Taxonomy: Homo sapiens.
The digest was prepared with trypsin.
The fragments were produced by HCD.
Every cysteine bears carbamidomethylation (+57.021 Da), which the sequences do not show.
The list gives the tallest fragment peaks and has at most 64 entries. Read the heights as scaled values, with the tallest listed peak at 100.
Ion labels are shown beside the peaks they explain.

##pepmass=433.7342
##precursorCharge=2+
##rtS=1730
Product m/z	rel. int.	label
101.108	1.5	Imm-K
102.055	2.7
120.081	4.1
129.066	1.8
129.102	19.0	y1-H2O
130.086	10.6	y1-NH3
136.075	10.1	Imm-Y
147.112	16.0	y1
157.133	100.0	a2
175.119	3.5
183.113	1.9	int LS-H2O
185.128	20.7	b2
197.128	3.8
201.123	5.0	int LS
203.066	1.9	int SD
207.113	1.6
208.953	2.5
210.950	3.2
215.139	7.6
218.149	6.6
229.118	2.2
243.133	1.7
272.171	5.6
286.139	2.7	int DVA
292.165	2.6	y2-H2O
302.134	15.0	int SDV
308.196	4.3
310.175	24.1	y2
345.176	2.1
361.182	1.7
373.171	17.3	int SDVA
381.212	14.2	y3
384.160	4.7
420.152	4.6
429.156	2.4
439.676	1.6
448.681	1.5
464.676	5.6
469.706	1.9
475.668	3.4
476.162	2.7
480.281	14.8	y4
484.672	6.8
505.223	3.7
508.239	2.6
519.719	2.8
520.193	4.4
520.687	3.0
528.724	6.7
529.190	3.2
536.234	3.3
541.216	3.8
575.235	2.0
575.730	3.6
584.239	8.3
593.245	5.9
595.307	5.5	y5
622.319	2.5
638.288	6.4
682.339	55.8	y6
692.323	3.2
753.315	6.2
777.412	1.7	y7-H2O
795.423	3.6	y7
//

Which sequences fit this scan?
ALSDVAYK
Confidence in the match: 0.99